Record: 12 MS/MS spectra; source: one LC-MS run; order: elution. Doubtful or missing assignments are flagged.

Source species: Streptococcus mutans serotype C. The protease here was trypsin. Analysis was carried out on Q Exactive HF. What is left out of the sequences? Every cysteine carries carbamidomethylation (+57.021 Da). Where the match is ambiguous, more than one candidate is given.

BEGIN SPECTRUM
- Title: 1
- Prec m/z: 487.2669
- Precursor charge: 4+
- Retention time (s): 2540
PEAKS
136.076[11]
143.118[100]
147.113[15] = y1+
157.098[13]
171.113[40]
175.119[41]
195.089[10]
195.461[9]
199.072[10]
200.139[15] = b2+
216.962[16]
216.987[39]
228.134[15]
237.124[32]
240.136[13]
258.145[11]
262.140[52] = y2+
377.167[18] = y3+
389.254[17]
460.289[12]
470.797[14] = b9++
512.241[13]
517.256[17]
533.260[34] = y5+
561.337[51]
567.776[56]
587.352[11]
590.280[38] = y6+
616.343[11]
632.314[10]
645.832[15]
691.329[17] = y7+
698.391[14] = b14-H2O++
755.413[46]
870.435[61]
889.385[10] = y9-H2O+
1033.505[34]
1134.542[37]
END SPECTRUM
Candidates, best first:
1) AKTDLKVAIVTDTGGVDDK (highly likely)
Modified residues: none
Backbone bonds with an ion: 8 of 18
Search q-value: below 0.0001

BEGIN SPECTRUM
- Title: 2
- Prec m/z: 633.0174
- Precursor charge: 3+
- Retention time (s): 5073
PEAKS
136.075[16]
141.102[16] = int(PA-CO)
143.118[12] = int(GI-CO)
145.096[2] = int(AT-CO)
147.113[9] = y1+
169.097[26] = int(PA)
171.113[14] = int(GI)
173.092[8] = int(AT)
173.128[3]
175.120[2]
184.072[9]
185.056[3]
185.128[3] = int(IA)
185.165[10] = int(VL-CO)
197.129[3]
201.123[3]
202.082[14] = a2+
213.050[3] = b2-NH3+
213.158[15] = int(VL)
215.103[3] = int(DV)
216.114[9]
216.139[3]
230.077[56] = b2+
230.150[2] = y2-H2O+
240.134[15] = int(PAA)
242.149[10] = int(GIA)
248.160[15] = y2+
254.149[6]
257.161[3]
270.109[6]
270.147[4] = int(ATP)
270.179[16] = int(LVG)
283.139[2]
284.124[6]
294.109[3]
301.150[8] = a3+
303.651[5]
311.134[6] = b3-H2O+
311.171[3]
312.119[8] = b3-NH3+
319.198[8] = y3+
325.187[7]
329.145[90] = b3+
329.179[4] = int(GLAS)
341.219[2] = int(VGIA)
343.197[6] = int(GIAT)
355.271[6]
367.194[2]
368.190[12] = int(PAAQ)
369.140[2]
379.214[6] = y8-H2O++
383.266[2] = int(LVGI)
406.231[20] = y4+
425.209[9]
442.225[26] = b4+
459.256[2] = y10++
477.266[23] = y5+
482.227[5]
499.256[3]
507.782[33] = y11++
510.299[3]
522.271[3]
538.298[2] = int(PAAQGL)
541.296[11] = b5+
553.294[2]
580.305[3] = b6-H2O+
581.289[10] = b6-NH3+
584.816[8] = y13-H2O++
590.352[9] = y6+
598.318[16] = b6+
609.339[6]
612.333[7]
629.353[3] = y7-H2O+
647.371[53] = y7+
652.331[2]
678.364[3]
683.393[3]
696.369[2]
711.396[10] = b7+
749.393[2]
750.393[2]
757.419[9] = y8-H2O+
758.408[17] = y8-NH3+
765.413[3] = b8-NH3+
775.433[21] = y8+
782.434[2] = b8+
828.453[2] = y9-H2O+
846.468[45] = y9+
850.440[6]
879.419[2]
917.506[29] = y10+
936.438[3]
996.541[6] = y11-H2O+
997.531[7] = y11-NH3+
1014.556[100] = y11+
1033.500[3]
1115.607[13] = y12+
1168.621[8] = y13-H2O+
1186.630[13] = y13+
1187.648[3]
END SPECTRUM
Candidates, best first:
1) NDVLVGIATPAAQGLASATK (almost certain)
Modified residues: none
Backbone bonds with an ion: 18 of 19
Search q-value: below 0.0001

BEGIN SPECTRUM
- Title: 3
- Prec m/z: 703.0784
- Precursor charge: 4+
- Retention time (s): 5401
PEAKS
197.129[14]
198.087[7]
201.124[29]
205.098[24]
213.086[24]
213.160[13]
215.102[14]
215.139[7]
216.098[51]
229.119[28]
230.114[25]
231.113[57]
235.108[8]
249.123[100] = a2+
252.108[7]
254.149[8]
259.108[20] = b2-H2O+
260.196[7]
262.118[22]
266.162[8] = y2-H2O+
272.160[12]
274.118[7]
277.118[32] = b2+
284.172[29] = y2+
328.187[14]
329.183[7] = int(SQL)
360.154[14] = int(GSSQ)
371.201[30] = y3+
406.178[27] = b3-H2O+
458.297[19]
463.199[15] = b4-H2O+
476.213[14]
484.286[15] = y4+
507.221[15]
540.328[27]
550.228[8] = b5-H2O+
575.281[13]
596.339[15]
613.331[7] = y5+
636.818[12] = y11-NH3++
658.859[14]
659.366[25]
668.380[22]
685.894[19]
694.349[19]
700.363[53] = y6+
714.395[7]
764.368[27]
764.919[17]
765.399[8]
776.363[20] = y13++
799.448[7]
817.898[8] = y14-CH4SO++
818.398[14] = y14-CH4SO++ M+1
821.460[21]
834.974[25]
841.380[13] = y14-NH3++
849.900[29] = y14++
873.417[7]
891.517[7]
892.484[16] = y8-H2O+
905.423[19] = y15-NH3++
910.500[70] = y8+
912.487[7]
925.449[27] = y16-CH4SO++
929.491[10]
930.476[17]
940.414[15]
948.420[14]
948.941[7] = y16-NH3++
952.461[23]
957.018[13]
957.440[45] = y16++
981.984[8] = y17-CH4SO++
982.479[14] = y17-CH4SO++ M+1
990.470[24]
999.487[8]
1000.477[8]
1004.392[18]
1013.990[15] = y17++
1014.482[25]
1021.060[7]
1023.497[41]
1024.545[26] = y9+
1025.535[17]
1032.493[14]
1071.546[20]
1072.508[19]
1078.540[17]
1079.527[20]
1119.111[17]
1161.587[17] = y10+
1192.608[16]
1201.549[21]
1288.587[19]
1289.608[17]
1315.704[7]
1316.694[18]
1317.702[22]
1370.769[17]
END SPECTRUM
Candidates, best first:
1) EFFGSSQLSQFM[Oxidation]DQHNPLSELSHK (almost certain)
Modified residues: oxidation on M12
Backbone bonds with an ion: 13 of 23
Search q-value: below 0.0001
Further peaks fit a co-eluting peptide: VDFNVPVKDGVITNDNRITAALPTIK/4 at m/z 703.40, with 215.102 b2+; 260.196 y2+; 458.297 y4+; 476.213 b4+; 575.281 b5+; 1071.546 b10+

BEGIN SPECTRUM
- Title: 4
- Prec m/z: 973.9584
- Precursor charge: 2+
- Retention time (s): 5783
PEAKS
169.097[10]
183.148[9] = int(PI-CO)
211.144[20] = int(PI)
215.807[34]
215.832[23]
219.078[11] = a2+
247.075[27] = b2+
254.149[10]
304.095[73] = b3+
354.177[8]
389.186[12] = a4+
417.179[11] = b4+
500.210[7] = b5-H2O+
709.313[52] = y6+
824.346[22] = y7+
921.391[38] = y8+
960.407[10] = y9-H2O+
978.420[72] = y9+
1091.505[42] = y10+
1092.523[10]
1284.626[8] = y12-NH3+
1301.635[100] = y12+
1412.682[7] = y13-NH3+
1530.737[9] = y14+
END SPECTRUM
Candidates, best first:
1) DMGLTQPILGPDGFNDEK (almost certain)
Modified residues: none
Backbone bonds with an ion: 9 of 17
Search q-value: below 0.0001

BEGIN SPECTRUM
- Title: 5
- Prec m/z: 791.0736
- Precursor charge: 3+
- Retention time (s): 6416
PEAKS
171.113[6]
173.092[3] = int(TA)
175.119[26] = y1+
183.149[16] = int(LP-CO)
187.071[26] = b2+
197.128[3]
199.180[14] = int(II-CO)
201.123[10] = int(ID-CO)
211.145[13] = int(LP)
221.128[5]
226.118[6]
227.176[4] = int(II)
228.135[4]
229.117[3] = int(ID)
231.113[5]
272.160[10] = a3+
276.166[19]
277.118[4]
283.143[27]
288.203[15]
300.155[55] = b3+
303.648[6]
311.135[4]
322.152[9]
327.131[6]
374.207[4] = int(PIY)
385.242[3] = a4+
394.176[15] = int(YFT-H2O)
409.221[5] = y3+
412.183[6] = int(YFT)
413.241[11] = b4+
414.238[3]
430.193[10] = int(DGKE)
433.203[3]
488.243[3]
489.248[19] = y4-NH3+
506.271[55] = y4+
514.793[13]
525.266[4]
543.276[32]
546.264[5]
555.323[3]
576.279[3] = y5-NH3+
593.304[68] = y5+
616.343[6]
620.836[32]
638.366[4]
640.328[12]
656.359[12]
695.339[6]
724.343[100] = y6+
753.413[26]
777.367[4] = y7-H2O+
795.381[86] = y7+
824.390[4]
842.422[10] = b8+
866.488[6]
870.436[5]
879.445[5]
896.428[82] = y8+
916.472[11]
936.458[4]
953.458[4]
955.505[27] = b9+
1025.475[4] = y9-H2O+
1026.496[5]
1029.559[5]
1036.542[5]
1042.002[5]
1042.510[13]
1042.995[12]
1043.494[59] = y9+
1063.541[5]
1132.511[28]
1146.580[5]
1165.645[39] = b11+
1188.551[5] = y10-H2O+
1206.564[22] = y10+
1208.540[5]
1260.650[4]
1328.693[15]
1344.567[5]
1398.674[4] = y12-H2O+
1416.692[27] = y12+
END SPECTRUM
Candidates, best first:
1) GEIIDGKELPIYFTAMSPSFR (almost certain)
Modified residues: none
Backbone bonds with an ion: 14 of 20
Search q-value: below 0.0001

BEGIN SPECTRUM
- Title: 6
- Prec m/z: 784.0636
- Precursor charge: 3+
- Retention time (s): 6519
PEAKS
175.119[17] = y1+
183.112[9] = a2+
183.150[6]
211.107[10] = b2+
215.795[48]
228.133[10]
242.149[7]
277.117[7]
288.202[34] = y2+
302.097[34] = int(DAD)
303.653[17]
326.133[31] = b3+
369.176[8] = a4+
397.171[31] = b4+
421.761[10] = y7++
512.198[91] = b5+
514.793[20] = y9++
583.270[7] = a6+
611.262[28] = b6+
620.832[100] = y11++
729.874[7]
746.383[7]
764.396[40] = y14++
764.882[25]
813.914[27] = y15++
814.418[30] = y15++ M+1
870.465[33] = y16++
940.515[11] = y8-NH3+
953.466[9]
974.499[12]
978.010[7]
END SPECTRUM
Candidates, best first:
1) [Gln->pyro-Glu]-QVDADVLVATDPDADRLGVEIR (highly likely)
Modified residues: cyclisation to pyroglutamate on the N-terminus
Backbone bonds with an ion: 12 of 21
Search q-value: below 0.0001

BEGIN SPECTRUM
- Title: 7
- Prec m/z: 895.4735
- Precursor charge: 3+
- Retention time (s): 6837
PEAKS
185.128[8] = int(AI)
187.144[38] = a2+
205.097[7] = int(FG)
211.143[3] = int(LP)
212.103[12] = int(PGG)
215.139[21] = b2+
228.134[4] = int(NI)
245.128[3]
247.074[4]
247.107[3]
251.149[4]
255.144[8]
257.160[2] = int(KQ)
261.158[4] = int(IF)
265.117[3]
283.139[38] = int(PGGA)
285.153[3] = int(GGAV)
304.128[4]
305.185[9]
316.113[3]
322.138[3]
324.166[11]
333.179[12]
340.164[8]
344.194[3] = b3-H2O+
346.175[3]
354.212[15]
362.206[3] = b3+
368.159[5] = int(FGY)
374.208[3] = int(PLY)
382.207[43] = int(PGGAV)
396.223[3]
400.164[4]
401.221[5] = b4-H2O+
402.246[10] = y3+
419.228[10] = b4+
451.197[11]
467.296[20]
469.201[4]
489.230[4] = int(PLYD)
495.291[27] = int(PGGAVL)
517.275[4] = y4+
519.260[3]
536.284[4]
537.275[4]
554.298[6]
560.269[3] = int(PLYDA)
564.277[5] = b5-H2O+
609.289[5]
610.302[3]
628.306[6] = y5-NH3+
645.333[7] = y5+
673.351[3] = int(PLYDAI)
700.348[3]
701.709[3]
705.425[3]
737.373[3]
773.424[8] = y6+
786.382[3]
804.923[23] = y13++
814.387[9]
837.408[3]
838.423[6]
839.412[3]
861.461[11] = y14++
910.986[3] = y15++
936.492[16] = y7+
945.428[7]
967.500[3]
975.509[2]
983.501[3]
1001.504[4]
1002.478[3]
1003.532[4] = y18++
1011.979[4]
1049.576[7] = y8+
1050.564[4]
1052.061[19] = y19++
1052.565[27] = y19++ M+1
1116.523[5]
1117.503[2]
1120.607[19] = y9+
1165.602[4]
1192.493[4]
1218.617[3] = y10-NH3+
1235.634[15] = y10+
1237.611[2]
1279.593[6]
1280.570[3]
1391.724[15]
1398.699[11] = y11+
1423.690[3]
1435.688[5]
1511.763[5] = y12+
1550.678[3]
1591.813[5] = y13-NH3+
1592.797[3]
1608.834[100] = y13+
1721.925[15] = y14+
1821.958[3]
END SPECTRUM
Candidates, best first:
1) TIFGYPGGAVLPLYDAIYKQDNIR (almost certain)
Modified residues: none
Backbone bonds with an ion: 18 of 23
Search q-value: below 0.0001

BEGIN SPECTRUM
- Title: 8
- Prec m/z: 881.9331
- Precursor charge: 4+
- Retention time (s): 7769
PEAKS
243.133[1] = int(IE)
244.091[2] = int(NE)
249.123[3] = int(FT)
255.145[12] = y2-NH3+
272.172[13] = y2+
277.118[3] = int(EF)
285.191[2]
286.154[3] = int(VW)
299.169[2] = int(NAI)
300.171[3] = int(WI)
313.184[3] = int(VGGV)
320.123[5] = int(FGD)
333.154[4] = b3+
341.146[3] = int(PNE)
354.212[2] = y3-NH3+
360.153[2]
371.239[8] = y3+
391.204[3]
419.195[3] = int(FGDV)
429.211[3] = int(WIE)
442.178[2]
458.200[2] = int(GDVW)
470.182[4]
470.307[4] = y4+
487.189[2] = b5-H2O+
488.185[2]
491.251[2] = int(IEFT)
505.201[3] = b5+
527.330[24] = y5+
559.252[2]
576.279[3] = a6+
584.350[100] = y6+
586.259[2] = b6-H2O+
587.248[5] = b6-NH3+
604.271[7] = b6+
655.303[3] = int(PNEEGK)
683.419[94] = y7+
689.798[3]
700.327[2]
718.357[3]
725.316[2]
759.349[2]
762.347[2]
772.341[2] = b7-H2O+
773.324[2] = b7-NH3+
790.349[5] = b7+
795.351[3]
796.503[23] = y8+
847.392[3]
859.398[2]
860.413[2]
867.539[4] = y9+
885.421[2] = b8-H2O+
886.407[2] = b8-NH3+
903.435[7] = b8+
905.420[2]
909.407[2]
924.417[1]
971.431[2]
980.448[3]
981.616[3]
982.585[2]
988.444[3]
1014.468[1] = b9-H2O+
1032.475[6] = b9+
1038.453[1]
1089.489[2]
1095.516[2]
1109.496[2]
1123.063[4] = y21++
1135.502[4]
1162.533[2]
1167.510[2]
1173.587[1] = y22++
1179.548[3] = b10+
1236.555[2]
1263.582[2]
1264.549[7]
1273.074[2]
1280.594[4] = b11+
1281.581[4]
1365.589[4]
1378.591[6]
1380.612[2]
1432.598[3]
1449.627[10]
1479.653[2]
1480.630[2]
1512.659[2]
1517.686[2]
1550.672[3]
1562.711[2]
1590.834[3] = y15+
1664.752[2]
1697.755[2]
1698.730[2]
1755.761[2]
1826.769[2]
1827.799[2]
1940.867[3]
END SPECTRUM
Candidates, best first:
1) GQFGDVWIEFTPNEEGKGFEFENAIVGGVVPR (almost certain)
Modified residues: none
Backbone bonds with an ion: 17 of 31
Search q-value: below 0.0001

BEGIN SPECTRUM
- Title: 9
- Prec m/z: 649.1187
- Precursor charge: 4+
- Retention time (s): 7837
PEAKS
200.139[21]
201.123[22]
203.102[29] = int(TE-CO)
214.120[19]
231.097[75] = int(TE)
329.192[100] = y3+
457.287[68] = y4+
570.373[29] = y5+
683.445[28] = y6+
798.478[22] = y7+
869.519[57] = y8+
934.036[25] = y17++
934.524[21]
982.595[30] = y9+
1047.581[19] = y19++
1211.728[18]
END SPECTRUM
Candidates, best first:
1) VATEVNLGQETLKDIIADLLKPGR (highly likely)
Modified residues: none
Backbone bonds with an ion: 9 of 23
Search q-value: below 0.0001

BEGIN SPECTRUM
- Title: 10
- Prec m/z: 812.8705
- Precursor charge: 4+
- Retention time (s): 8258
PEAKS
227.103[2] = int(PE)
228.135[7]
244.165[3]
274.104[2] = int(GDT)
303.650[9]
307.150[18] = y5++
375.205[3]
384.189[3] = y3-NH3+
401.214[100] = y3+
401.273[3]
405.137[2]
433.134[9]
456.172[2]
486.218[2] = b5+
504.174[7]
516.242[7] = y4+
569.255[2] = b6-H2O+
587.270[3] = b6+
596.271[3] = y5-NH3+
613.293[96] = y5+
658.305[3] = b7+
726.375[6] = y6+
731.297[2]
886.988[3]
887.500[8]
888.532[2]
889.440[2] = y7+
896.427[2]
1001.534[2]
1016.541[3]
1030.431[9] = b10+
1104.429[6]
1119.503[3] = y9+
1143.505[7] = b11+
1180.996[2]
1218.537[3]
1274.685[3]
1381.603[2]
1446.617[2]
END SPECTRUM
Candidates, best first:
1) ALEGDTAQEDIIM[Oxidation]ELM[Oxidation]HTVDDYIPDPER (highly likely)
Modified residues: oxidation on M13 and oxidation on M16
Backbone bonds with an ion: 11 of 27
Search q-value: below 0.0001

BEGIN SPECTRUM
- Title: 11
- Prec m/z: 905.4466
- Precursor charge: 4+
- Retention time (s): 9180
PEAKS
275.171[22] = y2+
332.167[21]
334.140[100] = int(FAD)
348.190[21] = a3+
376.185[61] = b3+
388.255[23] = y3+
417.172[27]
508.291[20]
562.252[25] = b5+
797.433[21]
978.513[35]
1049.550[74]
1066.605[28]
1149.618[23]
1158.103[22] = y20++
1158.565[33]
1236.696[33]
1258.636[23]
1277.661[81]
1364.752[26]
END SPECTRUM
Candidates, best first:
1) DIFADIGDEQSIEQSLSTFSSHMTHIVEILQK (about even)

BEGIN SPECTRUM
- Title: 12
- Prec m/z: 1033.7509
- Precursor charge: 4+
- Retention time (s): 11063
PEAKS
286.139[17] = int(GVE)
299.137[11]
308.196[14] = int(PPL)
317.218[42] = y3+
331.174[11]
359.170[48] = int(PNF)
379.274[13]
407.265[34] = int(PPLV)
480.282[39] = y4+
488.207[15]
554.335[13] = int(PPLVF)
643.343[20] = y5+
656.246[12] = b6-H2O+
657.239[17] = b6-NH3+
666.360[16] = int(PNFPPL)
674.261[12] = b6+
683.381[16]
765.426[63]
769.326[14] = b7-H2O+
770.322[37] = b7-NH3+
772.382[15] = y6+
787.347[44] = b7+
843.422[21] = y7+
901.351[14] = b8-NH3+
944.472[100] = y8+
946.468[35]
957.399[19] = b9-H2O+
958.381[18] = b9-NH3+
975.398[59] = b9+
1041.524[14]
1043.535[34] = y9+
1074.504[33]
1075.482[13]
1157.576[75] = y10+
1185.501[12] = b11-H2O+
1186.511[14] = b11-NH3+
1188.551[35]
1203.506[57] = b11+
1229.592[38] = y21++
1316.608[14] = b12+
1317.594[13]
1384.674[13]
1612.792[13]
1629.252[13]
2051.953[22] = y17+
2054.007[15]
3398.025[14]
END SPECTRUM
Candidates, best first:
1) QLSDDDIMGVEIPNFPPLVFEFDENLNVTAEYYLGK (highly likely)
Modified residues: none
Backbone bonds with an ion: 15 of 35
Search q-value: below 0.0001